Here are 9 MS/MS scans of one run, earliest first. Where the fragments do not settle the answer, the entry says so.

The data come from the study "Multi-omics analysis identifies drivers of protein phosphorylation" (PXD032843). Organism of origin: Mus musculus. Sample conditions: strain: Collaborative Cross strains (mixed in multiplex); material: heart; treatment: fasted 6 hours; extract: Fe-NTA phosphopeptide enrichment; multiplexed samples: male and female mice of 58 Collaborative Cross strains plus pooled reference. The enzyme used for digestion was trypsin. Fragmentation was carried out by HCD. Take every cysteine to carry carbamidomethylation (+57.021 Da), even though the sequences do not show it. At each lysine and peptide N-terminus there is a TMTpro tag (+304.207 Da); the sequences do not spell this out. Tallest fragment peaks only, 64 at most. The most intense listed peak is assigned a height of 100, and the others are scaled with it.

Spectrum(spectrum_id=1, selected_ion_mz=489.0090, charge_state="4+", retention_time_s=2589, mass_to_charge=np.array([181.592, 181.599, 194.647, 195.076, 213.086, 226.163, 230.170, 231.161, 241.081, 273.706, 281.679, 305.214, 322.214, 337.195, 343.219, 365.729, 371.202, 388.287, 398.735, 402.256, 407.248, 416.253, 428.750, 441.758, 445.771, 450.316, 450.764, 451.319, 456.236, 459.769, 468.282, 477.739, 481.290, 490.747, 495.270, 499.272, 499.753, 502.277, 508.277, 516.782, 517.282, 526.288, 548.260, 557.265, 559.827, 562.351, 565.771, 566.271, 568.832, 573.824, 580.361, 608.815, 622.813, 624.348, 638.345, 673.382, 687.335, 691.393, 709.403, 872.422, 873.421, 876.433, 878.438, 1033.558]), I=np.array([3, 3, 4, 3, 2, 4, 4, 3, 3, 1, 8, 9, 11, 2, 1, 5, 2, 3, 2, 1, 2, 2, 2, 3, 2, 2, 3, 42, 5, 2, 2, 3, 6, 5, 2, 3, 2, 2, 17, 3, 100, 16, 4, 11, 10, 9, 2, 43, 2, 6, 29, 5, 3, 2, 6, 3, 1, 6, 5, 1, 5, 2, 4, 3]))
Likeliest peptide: RLS(ph)STSDIEEK (95%)
Theoretical neutral mass: 1952.0113 Da; Error: -2.2 ppm; Intensity explained: 69%; Order not fixed by the main ion series: L2-S3, S4-D7
Fragment matches: 226.16 [y1^2]; 231.16 [b1^2]; 281.68 [y2-H2O^2]; 305.21 [tag ion]; 322.21 [b3-H3PO4^2]; 365.73 [b4-H3PO4^2]; 371.20 [b3^2]; 416.25 [b5-H3PO4^2]; 451.32 [y1]; 456.24 [b5-H2O^2]; 459.77 [b6-H3PO4^2]; 499.75 [b6-H2O^2]; 517.28 [b7-H3PO4^2]; 557.27 [b7-H2O^2]; 562.35 [y2-H2O]; 566.27 [b7^2]; 573.82 [b8-H3PO4^2]; 580.36 [y2]; 622.81 [b8^2]; 638.35 [b9-H3PO4^2]; 687.34 [b9^2]; 691.39 [y3-H2O]; 709.40 [y3]; 1033.56 [b7-H3PO4]

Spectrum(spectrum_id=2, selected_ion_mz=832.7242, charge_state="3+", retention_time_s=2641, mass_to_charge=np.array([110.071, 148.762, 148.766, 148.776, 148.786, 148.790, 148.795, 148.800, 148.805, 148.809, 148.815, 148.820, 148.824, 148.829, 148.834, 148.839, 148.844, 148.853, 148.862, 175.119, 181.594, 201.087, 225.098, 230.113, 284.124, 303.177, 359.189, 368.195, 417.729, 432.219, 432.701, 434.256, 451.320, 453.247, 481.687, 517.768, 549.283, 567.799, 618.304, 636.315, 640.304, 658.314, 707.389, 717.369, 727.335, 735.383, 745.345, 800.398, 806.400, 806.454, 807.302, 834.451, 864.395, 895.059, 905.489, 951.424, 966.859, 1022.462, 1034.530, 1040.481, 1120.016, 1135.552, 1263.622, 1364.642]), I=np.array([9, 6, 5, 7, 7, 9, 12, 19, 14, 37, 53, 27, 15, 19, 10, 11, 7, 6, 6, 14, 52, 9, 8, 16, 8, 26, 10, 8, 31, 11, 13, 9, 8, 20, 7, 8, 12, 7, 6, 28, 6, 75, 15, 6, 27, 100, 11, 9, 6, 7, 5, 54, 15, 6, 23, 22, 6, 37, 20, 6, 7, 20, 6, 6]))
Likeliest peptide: EDSVVAETQLASHS(ph)PEEQR (99%)
Theoretical neutral mass: 2495.1502 Da; Error: +0.2 ppm; Intensity explained: 56%; Order not fixed by the main ion series: T8-S12, H13-S14, P15-E16
Fragment matches: 110.07 [H immonium]; 175.12 [y1]; 201.09 [int AE]; 225.10 [int SH]; 230.11 [int TQ]; 303.18 [y2]; 432.22 [y3]; 432.70 [y7-H3PO4^2]; 434.26 [b1]; 481.69 [y7^2]; 549.28 [b2]; 618.30 [b3-H2O]; 636.32 [b3]; 640.30 [y5-H2O]; 658.31 [y5]; 707.39 [a4]; 717.37 [b4-H2O]; 727.34 [y6-H3PO4]; 735.38 [b4]; 806.45 [a5]; 807.30 [y6-H2O]; 834.45 [b5]; 864.40 [y7-H3PO4]; 905.49 [b6]; 951.42 [y8-H3PO4]; 1022.46 [y9-H3PO4]; 1034.53 [b7]; 1135.55 [y10-H3PO4]; 1364.64 [y12-H3PO4]

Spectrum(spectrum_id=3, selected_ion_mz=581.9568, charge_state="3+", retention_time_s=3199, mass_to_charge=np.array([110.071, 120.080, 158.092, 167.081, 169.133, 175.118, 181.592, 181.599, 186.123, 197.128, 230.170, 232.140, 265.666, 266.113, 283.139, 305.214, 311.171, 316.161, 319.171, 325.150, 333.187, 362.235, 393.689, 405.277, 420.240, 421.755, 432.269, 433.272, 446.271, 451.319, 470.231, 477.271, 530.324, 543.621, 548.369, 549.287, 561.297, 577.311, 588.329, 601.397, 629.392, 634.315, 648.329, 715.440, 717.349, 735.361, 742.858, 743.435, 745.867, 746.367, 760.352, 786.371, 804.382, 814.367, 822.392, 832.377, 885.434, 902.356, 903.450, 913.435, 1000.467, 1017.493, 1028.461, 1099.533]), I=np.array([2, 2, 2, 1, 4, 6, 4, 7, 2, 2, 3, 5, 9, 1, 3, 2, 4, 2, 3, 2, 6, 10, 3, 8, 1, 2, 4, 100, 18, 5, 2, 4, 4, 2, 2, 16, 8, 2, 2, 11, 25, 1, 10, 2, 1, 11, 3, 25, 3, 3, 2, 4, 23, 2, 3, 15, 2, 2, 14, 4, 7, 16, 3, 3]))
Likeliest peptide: GAPVNVS(ph)SSDLTGR (95%); alternatively GAPVNVSS(ph)SDLTGR (5%)
Theoretical neutral mass: 1742.8525 Da; Error: -2.2 ppm; Intensity explained: 70%; Order not fixed by the main ion series: none
Fragment matches, assuming the first: 158.09 [y1-NH3]; 169.13 [int PV-CO]; 175.12 [y1]; 197.13 [int PV]; 232.14 [y2]; 305.21 [tag ion]; 311.17 [int PVN]; 316.16 [y3-NH3]; 333.19 [y3]; 362.24 [b1]; 405.28 [a2]; 433.27 [b2]; 446.27 [y4]; 530.32 [b3]; 561.30 [y5]; 601.40 [a4]; 629.39 [b4]; 648.33 [y6]; 715.44 [a5]; 717.35 [y7-H2O]; 735.36 [y7]; 743.44 [b5]; 804.38 [y8-H3PO4]; 902.36 [y8]; 903.45 [y9-H3PO4]; 1017.49 [y10-H3PO4]

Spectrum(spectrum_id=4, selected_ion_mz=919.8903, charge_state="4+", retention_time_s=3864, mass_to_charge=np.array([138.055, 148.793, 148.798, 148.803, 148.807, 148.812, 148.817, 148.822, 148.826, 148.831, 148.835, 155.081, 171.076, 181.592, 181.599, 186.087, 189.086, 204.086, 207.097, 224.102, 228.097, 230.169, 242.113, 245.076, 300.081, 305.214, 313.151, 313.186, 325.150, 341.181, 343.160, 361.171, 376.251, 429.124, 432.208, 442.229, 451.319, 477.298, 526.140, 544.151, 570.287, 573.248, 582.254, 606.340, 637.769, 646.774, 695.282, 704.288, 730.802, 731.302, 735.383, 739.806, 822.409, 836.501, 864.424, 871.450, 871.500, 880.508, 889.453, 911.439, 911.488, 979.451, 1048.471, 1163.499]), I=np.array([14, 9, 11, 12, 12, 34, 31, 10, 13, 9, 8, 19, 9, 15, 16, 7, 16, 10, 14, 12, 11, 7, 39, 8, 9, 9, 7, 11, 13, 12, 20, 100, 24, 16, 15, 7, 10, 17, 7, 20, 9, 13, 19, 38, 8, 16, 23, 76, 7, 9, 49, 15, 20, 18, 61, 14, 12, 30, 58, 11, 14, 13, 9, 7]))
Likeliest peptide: ATEEEDS(ph)DEDAVLAPSGVTGAGTGDEGDGQAPGST (85%)
Theoretical neutral mass: 3675.5393 Da; Error: -2.0 ppm; Intensity explained: 40%; Order not fixed by the main ion series: S7-Q30, P32-G33, S34-T35
Fragment matches: 186.09 [int GAG]; 189.09 [y2-H2O]; 207.10 [y2]; 224.10 [int PSG-H2O]; 242.11 [int PSG]; 305.21 [tag ion]; 313.15 [int APSG]; 341.18 [int PSGV]; 343.16 [y4-H2O]; 361.17 [y4]; 376.25 [b1]; 432.21 [y5]; 442.23 [int PSGVT]; 477.30 [b2]; 606.34 [b3]; 735.38 [b4]; 864.42 [b5]; 979.45 [b6]; 1048.47 [b7-H3PO4]; 1163.50 [b8-H3PO4]

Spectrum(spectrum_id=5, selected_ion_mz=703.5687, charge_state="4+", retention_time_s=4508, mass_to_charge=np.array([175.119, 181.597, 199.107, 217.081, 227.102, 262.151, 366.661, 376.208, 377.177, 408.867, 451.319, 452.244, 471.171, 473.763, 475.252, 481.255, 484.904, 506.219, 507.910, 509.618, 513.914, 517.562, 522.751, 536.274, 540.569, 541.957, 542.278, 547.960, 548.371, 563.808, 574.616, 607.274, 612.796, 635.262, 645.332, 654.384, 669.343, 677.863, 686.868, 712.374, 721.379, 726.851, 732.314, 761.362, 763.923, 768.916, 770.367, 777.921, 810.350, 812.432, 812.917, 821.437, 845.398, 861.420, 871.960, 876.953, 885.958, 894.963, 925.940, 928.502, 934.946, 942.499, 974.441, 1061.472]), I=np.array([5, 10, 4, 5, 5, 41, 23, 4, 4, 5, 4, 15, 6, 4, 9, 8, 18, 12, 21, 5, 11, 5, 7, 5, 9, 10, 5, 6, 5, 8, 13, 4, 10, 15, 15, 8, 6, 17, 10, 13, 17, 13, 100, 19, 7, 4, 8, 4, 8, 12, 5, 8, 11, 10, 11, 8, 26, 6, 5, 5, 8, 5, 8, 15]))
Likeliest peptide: RMS(ph)REPT(ph)LDSISELPEEDSR (95%)
Theoretical neutral mass: 2810.2520 Da; Error: -2.2 ppm; Intensity explained: 46%; Order not fixed by the main ion series: R1-E5, P6-D9, S10-I11
Fragment matches: 175.12 [y1]; 199.11 [int EP-CO]; 217.08 [int SE]; 227.10 [int EP]; 262.15 [y2]; 366.66 [y6^2]; 377.18 [y3]; 471.17 [int PEED]; 473.76 [b5-H3PO4^2]; 506.22 [y4]; 517.56 [b9^3]; 522.75 [b5^2]; 612.80 [b7-H3PO4^2]; 635.26 [y5]; 669.34 [b8-H3PO4^2]; 726.85 [b9-H3PO4^2]; 732.31 [y6]; 770.37 [b10-H3PO4^2]; 810.35 [b10-H2O^2]; 845.40 [y7]; 934.95 [b13-H3PO4^2]; 974.44 [y8]; 1061.47 [y9]

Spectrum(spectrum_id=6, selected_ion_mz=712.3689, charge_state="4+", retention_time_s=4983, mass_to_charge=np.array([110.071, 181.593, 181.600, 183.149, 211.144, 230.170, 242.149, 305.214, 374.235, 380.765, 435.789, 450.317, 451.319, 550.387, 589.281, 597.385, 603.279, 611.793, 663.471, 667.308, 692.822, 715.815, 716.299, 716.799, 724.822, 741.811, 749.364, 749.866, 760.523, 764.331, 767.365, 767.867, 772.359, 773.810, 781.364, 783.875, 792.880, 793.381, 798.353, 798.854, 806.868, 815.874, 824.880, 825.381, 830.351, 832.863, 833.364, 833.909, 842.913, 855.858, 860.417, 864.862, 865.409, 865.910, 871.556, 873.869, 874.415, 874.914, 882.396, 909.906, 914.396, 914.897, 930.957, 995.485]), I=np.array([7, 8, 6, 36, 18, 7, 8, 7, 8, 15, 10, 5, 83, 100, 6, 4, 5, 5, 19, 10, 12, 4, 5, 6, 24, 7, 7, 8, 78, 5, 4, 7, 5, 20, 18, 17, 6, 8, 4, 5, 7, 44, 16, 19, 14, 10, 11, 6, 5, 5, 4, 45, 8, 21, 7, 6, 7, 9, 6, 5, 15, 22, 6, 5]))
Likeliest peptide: S(ph)TSSAM(ox)GGSHQDLSVIQPIVK (55%); alternatively STS(ph)SAM(ox)GGSHQDLSVIQPIVK (20%); alternatively STSS(ph)AM(ox)GGSHQDLSVIQPIVK (10%); alternatively ST(ph)SSAM(ox)GGSHQDLSVIQPIVK (10%)
Fragment matches, assuming the first: 110.07 [H immonium]; 183.15 [int PI-CO]; 211.14 [int PI]; 242.15 [int IQ]; 305.21 [tag ion]; 380.77 [y4^2]; 451.32 [y1]; 550.39 [y2]; 603.28 [b10-H3PO4^2]; 663.47 [y3]; 667.31 [b11-H3PO4^2]; 716.30 [b11^2]; 716.80 [b11^2 isotope]; 724.82 [b12-H3PO4^2]; 760.52 [y4]; 773.81 [b12^2]; 781.36 [b13-H3PO4^2]; 824.88 [b14-H3PO4^2]; 825.38 [b14-H3PO4^2 isotope]; 830.35 [b13^2]; 864.86 [b14-H2O^2]; 871.56 [y5-NH3]; 873.87 [b14^2]; 874.42 [b15-H3PO4^2]; 874.91 [b15-H3PO4^2 isotope]; 914.40 [b15-H2O^2]; 914.90 [b15-NH3^2]; 930.96 [b16-H3PO4^2]

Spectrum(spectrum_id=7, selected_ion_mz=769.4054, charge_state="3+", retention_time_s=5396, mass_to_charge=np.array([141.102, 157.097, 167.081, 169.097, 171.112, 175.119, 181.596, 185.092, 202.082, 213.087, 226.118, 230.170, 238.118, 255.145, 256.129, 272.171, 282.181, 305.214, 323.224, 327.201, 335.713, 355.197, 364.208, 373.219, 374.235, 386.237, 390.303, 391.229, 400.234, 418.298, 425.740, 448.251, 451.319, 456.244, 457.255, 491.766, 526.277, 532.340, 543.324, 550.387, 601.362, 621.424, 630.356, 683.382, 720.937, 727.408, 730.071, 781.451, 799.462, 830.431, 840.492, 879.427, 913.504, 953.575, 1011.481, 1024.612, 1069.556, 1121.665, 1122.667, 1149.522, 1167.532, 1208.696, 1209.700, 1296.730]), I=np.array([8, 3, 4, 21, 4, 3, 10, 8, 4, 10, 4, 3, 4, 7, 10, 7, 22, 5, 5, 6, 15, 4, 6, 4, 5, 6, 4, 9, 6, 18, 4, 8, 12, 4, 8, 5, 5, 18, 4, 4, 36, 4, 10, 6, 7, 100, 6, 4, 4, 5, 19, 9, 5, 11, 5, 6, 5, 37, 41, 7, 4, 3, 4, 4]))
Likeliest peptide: LNS(ph)PTNSSPALLPSAVTPR (99%)
Theoretical neutral mass: 2305.2004 Da; Error: -2.6 ppm; Intensity explained: 73%; Order not fixed by the main ion series: S3-N6, A15-V16
Fragment matches: 141.10 [int PA-CO]; 157.10 [int SP-CO]; 167.08 [int SP-H2O]; 169.10 [int PA]; 171.11 [int AV]; 175.12 [y1]; 185.09 [int SP]; 202.08 [int NS]; 238.12 [int SPA-H2O]; 255.15 [y2-NH3]; 256.13 [int SPA]; 272.17 [y2]; 282.18 [int PAL]; 305.21 [tag ion]; 355.20 [int PSAV]; 364.21 [y7^2]; 373.22 [y3]; 390.30 [a1]; 418.30 [b1]; 456.24 [int PSAVT]; 532.34 [b2]; 543.32 [y5]; 601.36 [b3-H3PO4]; 630.36 [y6]; 727.41 [y7]; 799.46 [b5-H3PO4]; 840.49 [y8]; 879.43 [b5-H2O]; 913.50 [b6-H3PO4]; 953.58 [y9]; 1011.48 [b6]; 1024.61 [y10]; 1121.67 [y11]; 1122.67 [y11 isotope]; 1167.53 [b8-H2O]; 1208.70 [y12]; 1209.70 [y12 isotope]

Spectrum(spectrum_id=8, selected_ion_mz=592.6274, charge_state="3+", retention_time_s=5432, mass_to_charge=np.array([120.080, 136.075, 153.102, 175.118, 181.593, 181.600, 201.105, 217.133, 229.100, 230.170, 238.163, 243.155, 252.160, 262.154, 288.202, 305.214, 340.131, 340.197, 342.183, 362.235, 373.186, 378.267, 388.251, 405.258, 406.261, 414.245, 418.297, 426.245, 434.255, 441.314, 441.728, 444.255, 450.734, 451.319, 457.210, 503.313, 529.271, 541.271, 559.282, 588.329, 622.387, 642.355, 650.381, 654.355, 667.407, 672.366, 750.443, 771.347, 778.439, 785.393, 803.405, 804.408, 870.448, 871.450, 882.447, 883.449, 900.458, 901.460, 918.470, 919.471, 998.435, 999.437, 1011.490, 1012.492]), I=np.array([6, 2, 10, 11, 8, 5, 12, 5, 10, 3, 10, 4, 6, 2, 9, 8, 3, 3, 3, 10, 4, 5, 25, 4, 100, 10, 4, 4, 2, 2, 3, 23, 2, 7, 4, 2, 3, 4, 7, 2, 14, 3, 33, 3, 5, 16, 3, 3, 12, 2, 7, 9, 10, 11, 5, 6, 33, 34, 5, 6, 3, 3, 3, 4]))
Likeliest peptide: TPFQPMLDSS(ph)IR (55%); alternatively TPFQPMLDS(ph)SIR (40%)
Fragment matches, assuming the first: 120.08 [F immonium]; 175.12 [y1]; 201.11 [int PM-CO]; 229.10 [int PM]; 288.20 [y2]; 305.21 [tag ion]; 342.18 [int PML]; 373.19 [int PFQ]; 378.27 [a1]; 406.26 [b1]; 444.26 [y4-H3PO4]; 450.73 [y8-H3PO4^2]; 457.21 [int PMLD]; 503.31 [b2]; 559.28 [y5-H3PO4]; 622.39 [a3]; 650.38 [b3]; 672.37 [y6-H3PO4]; 750.44 [a4]; 778.44 [b4]; 803.41 [y7-H3PO4]; 900.46 [y8-H3PO4]; 901.46 [y8-H3PO4 isotope]; 998.44 [y8]; 999.44 [y8 isotope]

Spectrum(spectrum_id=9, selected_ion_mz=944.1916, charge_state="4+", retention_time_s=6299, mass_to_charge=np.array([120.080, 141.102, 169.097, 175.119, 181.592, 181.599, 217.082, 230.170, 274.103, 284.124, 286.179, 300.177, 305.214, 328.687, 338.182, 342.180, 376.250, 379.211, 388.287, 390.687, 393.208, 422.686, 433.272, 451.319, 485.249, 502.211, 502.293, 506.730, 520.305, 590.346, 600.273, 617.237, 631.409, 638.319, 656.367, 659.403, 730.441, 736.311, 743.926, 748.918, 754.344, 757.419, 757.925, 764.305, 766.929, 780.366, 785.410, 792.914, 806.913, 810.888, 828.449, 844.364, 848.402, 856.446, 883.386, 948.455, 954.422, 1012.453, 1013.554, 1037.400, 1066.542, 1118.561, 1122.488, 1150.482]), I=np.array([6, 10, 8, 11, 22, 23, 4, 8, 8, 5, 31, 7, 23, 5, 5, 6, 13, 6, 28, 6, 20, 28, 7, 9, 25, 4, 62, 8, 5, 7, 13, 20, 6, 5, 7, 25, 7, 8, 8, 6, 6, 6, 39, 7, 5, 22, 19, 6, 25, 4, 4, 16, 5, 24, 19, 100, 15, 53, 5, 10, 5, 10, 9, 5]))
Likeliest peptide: AGS(ph)PGEAPEKPPFCDFSEGLPAPM(ox)DFYR (90%)
Theoretical neutral mass: 3772.7440 Da; Error: -1.8 ppm; Intensity explained: 71%; Order not fixed by the main ion series: P4-G5, P8-K10, P11-L20, P21-A22, P23-D25
Fragment matches: 120.08 [F immonium]; 141.10 [int AP-CO]; 169.10 [int AP]; 175.12 [y1]; 217.08 [int SE]; 274.10 [int SEG]; 284.12 [int PGE]; 305.21 [tag ion]; 338.18 [y2]; 342.18 [int PPF]; 376.25 [b1]; 390.69 [y6-CH4SO^2]; 422.69 [y6^2]; 433.27 [b2]; 485.25 [y3]; 502.21 [int PPFC]; 502.29 [b3-H3PO4]; 506.73 [y8^2]; 600.27 [b3]; 617.24 [int PPFCD]; 656.37 [b5-H3PO4]; 659.40 [int PEK]; 730.44 [int APEK]; 754.34 [b5]; 757.93 [b10-H3PO4^2]; 764.31 [int PPFCDF]; 780.37 [y6-CH4SO]; 785.41 [b6-H3PO4]; 806.91 [b10^2]; 844.36 [y6]; 856.45 [b7-H3PO4]; 883.39 [b6]; 948.46 [y8-CH4SO]; 954.42 [b7]; 1012.45 [y8]; 1118.56 [y10-CH4SO]